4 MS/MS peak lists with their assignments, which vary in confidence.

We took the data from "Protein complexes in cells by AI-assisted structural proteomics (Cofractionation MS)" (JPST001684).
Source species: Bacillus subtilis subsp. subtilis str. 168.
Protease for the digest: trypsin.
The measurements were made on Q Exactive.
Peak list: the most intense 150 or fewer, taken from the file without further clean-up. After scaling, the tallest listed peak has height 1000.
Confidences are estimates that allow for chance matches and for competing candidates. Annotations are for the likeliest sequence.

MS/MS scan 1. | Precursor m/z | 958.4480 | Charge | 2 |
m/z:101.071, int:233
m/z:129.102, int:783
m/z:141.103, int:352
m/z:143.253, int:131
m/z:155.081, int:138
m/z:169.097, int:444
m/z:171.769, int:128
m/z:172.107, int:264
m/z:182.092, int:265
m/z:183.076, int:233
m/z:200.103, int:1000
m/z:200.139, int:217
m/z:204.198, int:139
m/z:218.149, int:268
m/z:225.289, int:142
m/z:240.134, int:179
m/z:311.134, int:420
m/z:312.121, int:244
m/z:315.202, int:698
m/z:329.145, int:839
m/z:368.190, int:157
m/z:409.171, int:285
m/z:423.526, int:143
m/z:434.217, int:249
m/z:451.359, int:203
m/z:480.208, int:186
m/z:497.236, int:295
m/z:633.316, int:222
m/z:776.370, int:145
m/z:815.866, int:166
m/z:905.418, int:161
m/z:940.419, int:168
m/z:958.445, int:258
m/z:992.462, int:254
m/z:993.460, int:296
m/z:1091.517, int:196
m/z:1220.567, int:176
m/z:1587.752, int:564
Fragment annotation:
218.149,y2 +AK
434.217,y4 +SE
633.316,y6 +AQ
776.370,y7 +E(me)
905.418,y8 +E
992.462,y9 +S
1091.517,y10 +V
1220.567,y11 +E
1587.752,y15
200.103,b2 +QA
329.145,b3 +E
497.236,b5 +PA
129.102,y1-H2O
200.139,y2-H2O
182.092,b2-H2O
183.076,b2-NH3
311.134,b3-H2O
312.121,b3-NH3
409.171,b4-NH3
480.208,b5-NH3
993.460,b10-H2O
101.071,a1
172.107,a2
958.445,prec^2
141.103,int PA-CO
169.097,int PA
240.134,int PAA
368.190,int PAAQ
Peptide: QAEPAAQEVSEE(me)AQSEAK, 75%; QAEPAAQEVSE(me)EAQSEAK, 15%
Protein match: Dihydrolipoyllysine-residue succinyltransferase component of 2-oxoglutarate dehydrogenase complex (odhB, P16263); Observed mass: 1914.881 Da

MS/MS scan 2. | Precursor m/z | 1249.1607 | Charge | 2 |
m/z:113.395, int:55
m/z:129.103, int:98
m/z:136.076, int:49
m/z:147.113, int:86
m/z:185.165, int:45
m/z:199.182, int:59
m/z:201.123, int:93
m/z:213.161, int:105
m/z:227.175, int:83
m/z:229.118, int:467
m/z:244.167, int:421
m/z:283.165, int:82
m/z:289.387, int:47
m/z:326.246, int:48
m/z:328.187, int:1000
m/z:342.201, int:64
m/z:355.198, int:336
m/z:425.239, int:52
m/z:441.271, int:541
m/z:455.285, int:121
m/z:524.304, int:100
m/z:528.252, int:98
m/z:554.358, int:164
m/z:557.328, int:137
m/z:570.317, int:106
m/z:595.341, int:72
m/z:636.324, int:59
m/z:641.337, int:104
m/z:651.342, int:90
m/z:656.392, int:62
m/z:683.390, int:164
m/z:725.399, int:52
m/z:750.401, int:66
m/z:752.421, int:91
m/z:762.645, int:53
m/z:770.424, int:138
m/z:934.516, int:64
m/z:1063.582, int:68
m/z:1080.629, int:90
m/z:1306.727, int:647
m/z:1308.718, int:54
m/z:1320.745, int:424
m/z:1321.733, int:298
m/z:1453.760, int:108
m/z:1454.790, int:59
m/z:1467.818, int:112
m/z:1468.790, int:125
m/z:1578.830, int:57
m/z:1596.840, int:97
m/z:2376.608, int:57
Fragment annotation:
147.113,y1 +K
244.167,y2 +P
557.328,y5 +AIE
656.392,y6 +V
1080.629,y10
1320.745,y12 +PE(me)
1467.818,y13 +F
1596.840,y14 +E
229.118,b2 +DL
328.187,b3 +V
441.271,b4 +I
554.358,b5 +L
683.390,b6 +E
770.424,b7 +S
129.103,y1-H2O
355.198,y3-H2O
1063.582,y10-NH3
725.399,y13-H2O^2
1578.830,y14-H2O
752.421,b7-H2O
201.123,a2
185.165,int LV-CO
199.182,int IL-CO
213.161,int LV
227.175,int IL
326.246,int LVI
425.239,int PVID
455.285,int VILE
595.341,int PVIDVA
Peptide: DLVILESMEFPE(me)PVIDVAIEPK, 75%; DLVILESME(me)FPEPVIDVAIEPK, 10%
Protein match: Elongation factor G (fusA, P80868); Observed mass: 2496.307 Da

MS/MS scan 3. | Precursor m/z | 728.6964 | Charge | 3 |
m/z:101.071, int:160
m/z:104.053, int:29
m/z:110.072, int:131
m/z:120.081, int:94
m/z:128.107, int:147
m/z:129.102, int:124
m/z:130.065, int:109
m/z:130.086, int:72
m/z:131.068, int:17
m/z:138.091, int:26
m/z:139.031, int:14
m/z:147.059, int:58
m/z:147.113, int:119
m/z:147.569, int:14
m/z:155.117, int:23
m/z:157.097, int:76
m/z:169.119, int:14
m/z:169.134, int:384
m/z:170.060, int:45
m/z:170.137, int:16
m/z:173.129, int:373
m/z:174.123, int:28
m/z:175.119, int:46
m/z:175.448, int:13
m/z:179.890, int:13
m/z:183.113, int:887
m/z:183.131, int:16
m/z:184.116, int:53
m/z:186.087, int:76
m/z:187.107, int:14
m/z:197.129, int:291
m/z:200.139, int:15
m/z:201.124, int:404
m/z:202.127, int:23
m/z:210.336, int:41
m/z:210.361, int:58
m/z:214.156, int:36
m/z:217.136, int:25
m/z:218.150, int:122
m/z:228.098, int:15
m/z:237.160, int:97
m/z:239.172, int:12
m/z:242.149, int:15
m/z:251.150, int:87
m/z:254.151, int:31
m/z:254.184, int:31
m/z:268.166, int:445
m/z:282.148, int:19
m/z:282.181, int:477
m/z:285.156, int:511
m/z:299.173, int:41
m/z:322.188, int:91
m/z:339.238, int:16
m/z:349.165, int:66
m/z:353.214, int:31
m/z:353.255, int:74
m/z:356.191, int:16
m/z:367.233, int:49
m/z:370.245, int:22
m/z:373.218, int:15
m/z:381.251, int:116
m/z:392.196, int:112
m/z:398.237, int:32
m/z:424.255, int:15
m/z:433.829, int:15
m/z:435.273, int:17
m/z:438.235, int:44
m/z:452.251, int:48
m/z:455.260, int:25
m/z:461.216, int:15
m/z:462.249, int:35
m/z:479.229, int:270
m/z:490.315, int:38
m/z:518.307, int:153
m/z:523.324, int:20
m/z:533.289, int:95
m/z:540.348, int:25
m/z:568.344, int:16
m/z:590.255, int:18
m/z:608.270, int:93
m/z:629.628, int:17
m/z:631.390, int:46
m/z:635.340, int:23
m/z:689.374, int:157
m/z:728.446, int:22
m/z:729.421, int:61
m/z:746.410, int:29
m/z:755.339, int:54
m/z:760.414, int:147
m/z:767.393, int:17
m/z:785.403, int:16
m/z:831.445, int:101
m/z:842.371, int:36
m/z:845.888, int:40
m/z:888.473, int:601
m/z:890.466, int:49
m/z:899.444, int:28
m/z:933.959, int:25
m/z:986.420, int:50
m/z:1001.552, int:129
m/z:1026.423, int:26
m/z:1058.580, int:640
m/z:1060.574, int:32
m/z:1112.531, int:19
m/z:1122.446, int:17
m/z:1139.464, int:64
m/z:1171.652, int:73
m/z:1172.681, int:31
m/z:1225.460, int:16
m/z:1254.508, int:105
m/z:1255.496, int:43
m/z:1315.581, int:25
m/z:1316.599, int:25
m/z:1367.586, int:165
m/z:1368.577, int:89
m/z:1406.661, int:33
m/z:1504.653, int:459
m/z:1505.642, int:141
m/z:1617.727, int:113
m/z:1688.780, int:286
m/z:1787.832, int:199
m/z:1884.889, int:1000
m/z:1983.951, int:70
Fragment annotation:
147.113,y1 +K
218.150,y2 +A
392.196,y3 +C[+71.0371]
479.229,y4 +S
608.270,y5 +E
755.339,y6 +F
842.371,y7 +S
986.420,y9 +GS
1254.508,y11 +DH[+15.9949]
1367.586,y12 +L
1504.653,y13 +H
1617.727,y14 +I
1688.780,y15 +A
1787.832,y16 +V
1884.889,y17 +P
1983.951,y18 +V
201.124,b2 +VT
129.102,y1-H2O
130.086,y1-NH3
200.139,y2-H2O
461.216,y4-H2O
590.255,y5-H2O
1122.446,y10-NH3
183.113,b2-H2O
282.181,b3-H2O
173.129,a2
169.134,int VP-CO
197.129,int VP
251.150,int IH
268.166,int PVA
322.188,int AIH
367.233,int VPVA
381.251,int PVAI
435.273,int AIHL
518.307,int PVAIH
631.390,int PVAIHL
110.072,imm(H)
120.081,imm(F)
170.137,int VP-CO M+1
184.116,b2-H2O M+1
202.127,b2 M+1
Peptide: VTVPVAIHLDH[+15.9949]GSSFESC[+71.0371]AK, 40%
Observed mass: 2183.067 Da

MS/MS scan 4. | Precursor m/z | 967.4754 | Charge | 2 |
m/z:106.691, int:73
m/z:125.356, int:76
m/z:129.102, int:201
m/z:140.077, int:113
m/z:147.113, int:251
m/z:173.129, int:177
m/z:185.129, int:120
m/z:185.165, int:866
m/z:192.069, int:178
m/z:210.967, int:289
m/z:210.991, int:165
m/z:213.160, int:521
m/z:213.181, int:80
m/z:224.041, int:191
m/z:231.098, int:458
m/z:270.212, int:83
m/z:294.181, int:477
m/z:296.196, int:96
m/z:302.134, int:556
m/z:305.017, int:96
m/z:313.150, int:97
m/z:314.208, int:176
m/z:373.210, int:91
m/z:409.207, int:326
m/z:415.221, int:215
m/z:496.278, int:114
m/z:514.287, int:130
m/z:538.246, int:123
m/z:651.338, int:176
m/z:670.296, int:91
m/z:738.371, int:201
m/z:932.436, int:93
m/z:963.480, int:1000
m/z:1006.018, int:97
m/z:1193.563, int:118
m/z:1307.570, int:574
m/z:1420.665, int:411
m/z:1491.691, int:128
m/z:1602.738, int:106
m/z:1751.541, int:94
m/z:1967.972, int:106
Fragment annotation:
147.113,y1 +K
294.181,y2 +F
409.207,y3 +D
538.246,y4 +E
651.338,y5 +I
738.371,y6 +S
963.480,y8 +PQ
1307.570,y11 +DNN(deam)
1420.665,y12 +L
1491.691,y13 +A
213.160,b2 +LV
314.208,b3 +T
514.287,b5 +EA
129.102,y1-H2O
1602.738,y14-H2O
296.196,b3-H2O
496.278,b5-H2O
185.165,a2
185.129,int AL
231.098,int TE
302.134,int TEA
313.150,int PQS
415.221,int TEAL
Peptide: LVTEALDNN(deam)PQSIEDFK, 50%; LVTEALDN(deam)NPQSIEDFK, 50%
Protein match: Aspartyl/glutamyl-tRNA(Asn/Gln) amidotransferase subunit B (gatB, O30509); Observed mass: 1932.936 Da